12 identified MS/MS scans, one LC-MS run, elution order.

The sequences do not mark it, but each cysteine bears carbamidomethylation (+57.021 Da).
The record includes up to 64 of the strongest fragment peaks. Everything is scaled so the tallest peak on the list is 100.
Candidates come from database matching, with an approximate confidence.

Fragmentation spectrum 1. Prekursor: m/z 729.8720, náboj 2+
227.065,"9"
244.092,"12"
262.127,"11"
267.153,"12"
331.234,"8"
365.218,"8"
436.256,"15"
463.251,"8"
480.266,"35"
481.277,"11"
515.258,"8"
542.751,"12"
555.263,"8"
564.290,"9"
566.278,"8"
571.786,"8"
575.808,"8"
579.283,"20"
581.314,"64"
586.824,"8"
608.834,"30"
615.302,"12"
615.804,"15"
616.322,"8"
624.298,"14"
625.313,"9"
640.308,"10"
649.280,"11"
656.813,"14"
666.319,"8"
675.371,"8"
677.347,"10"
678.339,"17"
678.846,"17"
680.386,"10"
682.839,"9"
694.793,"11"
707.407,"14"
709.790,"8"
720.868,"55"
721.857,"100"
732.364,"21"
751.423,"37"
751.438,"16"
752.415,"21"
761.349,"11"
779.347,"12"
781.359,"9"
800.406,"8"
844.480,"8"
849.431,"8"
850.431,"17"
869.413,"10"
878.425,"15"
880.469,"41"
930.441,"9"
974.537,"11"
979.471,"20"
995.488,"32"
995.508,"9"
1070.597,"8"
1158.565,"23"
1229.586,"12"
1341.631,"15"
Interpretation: KTAYDEAVTPAHR
Certainty: 99%
Identified fragments: 480.266: y4; 564.290: y5-NH3; 579.283: b5; 581.314: y5; 615.302: y11(2+); 615.804: y11(2+) 13C; 656.813: y12-H2O(2+); 680.386: y6; 720.868: precursor-H2O(2+); 751.423: y7; 761.349: b7-H2O; 779.347: b7; 850.431: a8; 878.425: b8; 880.469: y8; 979.471: b9; 995.488: y9; 1158.565: y10; 1229.586: y11

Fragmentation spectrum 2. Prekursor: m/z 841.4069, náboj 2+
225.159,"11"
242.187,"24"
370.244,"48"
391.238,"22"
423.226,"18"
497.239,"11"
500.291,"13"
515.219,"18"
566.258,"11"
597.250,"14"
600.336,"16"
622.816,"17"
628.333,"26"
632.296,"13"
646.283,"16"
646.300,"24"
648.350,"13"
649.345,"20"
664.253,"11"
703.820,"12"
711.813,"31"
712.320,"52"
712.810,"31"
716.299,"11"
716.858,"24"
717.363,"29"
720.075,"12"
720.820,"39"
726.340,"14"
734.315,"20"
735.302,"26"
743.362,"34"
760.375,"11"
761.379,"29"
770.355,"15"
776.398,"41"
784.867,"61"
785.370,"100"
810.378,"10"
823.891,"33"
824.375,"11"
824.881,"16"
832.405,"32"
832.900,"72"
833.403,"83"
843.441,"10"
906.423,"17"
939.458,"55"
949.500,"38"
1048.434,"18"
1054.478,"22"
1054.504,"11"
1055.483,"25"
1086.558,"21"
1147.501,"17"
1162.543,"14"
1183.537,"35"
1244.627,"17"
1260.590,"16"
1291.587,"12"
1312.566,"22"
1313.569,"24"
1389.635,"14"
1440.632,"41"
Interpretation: LKQEEDYQQELMK
Certainty: 99%
Identified fragments: 225.159: b2-NH3; 242.187: b2; 370.244: b3; 391.238: y3; 600.336: a5; 628.333: b5; 646.300: b10(2+); 648.350: y5; 711.813: y11-H2O(2+); 712.320: y11-NH3(2+); 720.820: y11(2+); 726.340: b6-NH3; 743.362: b6; 776.398: y6; 784.867: y12(2+); 785.370: y12(2+) 13C; 832.405: precursor-H2O(2+); 832.900: precursor-NH3(2+); 833.403: precursor-NH3(2+) 13C; 906.423: b7; 939.458: y7; 1054.478: y8; 1055.483: y8 13C; 1162.543: b9; 1183.537: y9; 1291.587: b10; 1312.566: y10; 1313.569: y10 13C; 1440.632: y11

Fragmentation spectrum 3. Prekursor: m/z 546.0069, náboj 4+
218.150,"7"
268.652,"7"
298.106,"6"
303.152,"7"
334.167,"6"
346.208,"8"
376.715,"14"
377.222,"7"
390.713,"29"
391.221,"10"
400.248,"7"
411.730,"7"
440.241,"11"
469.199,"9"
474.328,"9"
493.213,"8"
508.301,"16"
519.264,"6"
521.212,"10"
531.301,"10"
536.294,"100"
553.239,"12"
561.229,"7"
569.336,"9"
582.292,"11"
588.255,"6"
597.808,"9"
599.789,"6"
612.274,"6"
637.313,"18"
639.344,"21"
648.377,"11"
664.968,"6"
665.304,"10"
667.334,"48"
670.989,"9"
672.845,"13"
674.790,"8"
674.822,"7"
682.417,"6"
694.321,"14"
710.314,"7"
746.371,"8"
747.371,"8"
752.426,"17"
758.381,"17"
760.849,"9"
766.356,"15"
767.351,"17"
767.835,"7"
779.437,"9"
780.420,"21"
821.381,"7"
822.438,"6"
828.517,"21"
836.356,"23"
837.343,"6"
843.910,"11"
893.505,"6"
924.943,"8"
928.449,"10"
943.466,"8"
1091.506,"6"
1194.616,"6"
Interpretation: TACYGHFGRPEFPWEQAK
Certainty: 90%
Identified fragments: 218.150: y2; 346.208: y3; 672.845: y11(2+); 746.371: y12(2+); 758.381: y6; 760.849: b13(2+); 837.343: b7; 924.943: y15(2+)

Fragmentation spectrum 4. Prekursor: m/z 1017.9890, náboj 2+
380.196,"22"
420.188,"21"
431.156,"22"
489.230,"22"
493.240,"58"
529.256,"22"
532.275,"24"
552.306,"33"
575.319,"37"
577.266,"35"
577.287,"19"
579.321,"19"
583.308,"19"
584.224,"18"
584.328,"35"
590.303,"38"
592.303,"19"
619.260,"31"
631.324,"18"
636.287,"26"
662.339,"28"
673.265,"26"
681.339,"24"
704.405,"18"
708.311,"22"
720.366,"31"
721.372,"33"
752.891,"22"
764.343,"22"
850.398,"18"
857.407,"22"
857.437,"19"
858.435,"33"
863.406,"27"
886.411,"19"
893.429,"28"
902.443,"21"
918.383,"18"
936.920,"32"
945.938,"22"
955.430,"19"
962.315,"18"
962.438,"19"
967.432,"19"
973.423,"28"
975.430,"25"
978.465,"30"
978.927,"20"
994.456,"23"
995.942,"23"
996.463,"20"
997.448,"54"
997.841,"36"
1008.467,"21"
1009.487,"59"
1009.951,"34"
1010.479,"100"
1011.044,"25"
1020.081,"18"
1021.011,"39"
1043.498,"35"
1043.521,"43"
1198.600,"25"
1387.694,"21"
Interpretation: TMQQFQVEWHNLSSSGR
Certainty: 90%
Identified fragments: 493.240: y5; 619.260: b5-NH3; 636.287: b5; 720.366: y7; 764.343: b6; 857.437: y8; 863.406: b7; 893.429: y15-NH3(2+); 975.430: b8-NH3; 1043.498: y9

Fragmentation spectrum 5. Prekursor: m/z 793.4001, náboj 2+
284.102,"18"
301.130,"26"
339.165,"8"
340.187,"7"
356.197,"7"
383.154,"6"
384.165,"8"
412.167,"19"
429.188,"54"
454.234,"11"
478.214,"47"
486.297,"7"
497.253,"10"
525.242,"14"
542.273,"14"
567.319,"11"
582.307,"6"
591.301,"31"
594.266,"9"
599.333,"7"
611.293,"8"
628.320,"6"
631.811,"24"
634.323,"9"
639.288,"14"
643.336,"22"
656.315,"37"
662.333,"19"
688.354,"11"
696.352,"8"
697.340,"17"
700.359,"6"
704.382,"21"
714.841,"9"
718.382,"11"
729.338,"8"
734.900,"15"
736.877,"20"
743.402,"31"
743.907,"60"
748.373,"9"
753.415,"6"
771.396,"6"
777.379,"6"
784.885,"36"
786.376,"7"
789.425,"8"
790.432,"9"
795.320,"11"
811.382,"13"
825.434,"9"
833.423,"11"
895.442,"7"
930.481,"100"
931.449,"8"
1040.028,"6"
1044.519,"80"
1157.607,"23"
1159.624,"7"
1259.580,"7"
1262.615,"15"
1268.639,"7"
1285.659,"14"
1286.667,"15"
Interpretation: WNQINPELIEDKS
Certainty: 99%
Identified fragments: 284.102: b2-NH3; 301.130: b2; 340.187: int. PEL; 412.167: b3-NH3; 429.188: b3; 478.214: y4; 525.242: b4-NH3; 542.273: b4; 591.301: y5; 628.320: a5; 634.323: y11-H2O(2+); 639.288: b5-NH3; 643.336: y11(2+); 656.315: b5; 697.340: int. PELIED; 700.359: y12(2+); 704.382: y6; 784.885: precursor-NH3(2+); 833.423: y7; 930.481: y8; 1044.519: y9; 1157.607: y10; 1268.639: y11-NH3; 1285.659: y11; 1286.667: y11 13C

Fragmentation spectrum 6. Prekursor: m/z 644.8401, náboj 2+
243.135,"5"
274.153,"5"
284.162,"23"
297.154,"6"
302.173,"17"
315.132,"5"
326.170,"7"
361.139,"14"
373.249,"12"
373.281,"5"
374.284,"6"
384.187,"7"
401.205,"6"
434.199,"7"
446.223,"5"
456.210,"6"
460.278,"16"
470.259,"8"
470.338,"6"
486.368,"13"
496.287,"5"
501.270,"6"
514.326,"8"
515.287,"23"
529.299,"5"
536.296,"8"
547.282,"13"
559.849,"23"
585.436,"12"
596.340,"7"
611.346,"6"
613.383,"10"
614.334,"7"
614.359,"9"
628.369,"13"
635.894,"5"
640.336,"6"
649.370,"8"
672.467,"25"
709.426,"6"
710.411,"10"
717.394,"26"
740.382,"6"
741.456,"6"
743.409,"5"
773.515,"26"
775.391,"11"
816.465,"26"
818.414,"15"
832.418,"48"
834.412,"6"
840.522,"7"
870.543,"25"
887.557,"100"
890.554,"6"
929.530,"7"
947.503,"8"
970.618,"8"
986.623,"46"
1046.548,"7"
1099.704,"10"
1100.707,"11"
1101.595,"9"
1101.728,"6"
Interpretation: ELTLGEVLSGDR
Certainty: 90%
Identified fragments: 243.135: b2; 326.170: b3-H2O; 434.199: y4; 547.282: y5; 775.391: y7; 832.418: y8; 1046.548: y10

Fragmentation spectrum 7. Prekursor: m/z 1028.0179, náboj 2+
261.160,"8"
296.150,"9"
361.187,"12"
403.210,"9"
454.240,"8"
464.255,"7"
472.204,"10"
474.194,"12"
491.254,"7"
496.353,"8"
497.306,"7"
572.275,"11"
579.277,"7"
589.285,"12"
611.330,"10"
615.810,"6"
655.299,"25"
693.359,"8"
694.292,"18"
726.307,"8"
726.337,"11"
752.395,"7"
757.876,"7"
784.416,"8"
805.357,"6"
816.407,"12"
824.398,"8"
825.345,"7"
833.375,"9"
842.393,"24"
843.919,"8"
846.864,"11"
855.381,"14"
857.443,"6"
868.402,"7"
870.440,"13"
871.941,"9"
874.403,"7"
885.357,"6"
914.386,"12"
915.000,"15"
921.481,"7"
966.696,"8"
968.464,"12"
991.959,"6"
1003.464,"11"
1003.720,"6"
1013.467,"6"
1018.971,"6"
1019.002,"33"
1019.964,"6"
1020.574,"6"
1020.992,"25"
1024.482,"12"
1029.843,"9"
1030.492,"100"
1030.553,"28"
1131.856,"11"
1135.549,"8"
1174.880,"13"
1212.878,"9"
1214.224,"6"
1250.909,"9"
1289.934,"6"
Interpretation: ESVSSVLNSAILEAHDMPR
Certainty: 90%
Identified fragments: 403.210: y3; 472.204: b5-H2O; 589.285: b6; 655.299: y5; 726.337: y6; 816.407: b8; 855.381: y7; 870.440: y16(2+); 968.464: y8; 1019.002: precursor-H2O(2+); 1135.549: y10-NH3

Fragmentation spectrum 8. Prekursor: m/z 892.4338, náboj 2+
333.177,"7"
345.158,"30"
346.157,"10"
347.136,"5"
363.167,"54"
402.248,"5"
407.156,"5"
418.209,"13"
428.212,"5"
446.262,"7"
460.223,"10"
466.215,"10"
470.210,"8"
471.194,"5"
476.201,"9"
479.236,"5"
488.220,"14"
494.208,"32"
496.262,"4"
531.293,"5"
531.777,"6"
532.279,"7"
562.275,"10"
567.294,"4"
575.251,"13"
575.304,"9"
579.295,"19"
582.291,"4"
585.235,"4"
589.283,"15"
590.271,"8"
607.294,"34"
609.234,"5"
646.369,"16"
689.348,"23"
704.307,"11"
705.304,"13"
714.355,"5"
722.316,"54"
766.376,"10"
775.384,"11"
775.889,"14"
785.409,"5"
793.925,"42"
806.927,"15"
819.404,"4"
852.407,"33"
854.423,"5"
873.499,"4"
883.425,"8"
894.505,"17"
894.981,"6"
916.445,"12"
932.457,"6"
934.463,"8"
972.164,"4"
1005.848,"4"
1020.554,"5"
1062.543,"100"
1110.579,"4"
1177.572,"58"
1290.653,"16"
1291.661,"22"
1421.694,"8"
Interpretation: FSQMLDPIYNELADK
Certainty: 99%
Identified fragments: 333.177: y3; 345.158: b3-H2O; 347.136: int. SQM; 363.167: b3; 407.156: int. YNE; 428.212: int. NELA; 446.262: y4; 460.223: int. SQML; 466.215: a4; 476.201: b4-H2O; 488.220: int. QMLD; 494.208: b4; 531.777: y9(2+); 532.279: y9(2+) 13C; 575.304: y5; 579.295: a5; 589.283: y10(2+); 590.271: b5-NH3; 607.294: b5; 689.348: y6; 704.307: b6-H2O; 722.316: b6; 766.376: y13-H2O(2+); 775.384: y13(2+); 775.889: y13(2+) 13C; 852.407: y7; 883.425: precursor-H2O(2+); 932.457: b8; 1062.543: y9; 1177.572: y10; 1290.653: y11; 1291.661: y11 13C; 1421.694: y12

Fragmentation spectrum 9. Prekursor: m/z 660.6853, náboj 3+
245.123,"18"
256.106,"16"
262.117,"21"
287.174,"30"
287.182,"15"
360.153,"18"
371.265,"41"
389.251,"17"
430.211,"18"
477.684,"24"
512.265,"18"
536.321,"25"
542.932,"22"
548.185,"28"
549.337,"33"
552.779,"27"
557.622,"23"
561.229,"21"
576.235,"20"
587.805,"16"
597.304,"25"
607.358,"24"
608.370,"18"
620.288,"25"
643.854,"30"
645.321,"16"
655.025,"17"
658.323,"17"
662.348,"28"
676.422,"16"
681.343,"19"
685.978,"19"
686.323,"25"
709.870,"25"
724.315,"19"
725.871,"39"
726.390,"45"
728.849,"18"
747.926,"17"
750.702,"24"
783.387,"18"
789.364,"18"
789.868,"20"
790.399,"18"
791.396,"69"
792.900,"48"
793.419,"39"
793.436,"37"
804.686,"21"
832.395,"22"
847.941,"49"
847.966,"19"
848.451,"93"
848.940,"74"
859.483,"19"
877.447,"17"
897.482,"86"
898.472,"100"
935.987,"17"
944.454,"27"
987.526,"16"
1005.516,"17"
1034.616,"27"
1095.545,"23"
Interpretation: SVVLMDWDKIWAFNKK
Certainty: 99%
Identified fragments: 389.251: y3; 430.211: int. WDK; 536.321: y4; 548.185: int. MDWD; 607.358: y5; 645.321: b6; 725.871: y11(2+); 791.396: y12(2+); 793.436: y6; 847.941: y13(2+); 897.482: y14(2+); 1034.616: y8

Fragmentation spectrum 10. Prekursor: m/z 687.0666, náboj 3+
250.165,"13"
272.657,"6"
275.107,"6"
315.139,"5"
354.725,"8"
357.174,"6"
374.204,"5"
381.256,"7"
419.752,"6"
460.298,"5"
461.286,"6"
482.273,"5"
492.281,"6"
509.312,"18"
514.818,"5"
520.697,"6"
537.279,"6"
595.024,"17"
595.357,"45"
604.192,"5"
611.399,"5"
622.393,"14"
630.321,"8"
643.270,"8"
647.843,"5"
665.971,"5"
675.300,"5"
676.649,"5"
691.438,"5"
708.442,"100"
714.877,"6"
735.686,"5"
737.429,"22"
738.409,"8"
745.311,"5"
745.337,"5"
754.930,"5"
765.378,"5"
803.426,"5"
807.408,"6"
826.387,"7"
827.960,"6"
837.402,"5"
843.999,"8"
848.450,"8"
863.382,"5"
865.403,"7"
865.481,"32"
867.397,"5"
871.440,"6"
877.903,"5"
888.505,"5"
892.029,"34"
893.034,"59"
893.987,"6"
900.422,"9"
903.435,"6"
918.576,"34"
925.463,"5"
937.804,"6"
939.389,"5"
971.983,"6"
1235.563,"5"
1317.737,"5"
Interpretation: LYPGLIQLDQPIPIHLTK
Certainty: 90%
Identified fragments: 354.725: y6(2+); 374.204: b3; 461.286: int. IPIH; 509.312: int. PGLIQ; 514.818: y9-H2O(2+); 595.024: y16(3+); 611.399: y5; 622.393: int. PGLIQL; 708.442: y6; 892.029: y16(2+); 918.576: y8

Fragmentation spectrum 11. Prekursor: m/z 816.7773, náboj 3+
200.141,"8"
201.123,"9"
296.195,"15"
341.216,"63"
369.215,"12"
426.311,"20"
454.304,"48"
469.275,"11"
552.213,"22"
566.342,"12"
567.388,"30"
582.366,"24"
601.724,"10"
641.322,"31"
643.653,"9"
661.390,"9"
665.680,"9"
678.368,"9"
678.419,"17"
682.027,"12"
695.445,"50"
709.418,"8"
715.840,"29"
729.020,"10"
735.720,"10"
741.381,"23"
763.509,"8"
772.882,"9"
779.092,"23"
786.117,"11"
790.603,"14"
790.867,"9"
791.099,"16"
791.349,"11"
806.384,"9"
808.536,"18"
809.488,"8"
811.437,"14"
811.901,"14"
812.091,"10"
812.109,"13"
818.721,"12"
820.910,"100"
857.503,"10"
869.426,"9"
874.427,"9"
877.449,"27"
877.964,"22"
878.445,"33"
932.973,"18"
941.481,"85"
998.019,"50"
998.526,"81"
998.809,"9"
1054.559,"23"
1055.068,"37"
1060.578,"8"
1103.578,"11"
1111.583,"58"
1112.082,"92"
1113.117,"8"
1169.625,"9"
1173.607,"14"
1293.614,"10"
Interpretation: LLNLLQIPLHFNYEVYTTTR
Certainty: 99%
Identified fragments: 341.216: b3; 454.304: b4; 469.275: int. NLLQ; 567.388: b5; 641.322: y5; 678.419: b6-NH3; 695.445: b6; 715.840: y11(2+); 779.092: y19(3+); 808.536: b7; 811.901: y13-H2O(2+); 820.910: y13(2+); 869.426: y7; 877.449: y14(2+); 932.973: y15-NH3(2+); 941.481: y15(2+); 998.019: y16(2+); 998.526: y16(2+) 13C; 1054.559: y17(2+); 1055.068: y17(2+) 13C; 1111.583: y18(2+); 1112.082: y18(2+) 13C; 1293.614: y10

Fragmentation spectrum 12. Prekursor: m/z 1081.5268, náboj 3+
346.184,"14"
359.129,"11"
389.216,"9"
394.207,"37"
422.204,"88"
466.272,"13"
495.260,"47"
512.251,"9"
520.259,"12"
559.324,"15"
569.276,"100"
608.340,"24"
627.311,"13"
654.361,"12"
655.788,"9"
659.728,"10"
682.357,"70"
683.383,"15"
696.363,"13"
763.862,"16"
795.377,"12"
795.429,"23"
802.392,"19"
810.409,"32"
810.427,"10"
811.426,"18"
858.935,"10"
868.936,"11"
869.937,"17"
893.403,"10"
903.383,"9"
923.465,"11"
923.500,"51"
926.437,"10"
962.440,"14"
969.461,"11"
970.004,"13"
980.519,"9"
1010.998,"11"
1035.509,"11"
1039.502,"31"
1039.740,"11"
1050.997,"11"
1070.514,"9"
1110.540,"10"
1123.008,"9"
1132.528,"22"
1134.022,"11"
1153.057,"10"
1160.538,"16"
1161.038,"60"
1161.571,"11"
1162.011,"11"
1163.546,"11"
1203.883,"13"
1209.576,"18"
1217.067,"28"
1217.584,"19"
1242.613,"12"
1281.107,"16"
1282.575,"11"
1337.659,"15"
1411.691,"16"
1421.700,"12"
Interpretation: (pyro)-QGGPVFIQIGGEGPADPIWMTEGQWINYAK
Certainty: 90%
Identified fragments: 389.216: int. FIQ; 394.207: a5; 422.204: b5; 495.260: y4; 512.251: int. DPIW; 569.276: b6; 608.340: y5; 654.361: a7; 682.357: b7; 763.862: y12(2+); 810.409: b8; 868.936: y14(2+); 923.500: b9; 926.437: y15(2+); 980.519: b10; 1123.008: y20-H2O(2+); 1160.538: y21(2+); 1209.576: y10; 1217.067: y22(2+); 1281.107: y23(2+); 1337.659: y24(2+)

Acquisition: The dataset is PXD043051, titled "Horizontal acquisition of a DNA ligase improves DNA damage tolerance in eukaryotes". Sampled organism(s): Adineta vaga. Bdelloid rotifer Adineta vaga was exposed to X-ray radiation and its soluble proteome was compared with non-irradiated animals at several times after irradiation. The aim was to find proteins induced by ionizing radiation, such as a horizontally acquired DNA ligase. Sample details: material: whole animal soluble protein extract. Proteolysis was carried out with trypsin. What were the spectra measured on? timsTOF Pro.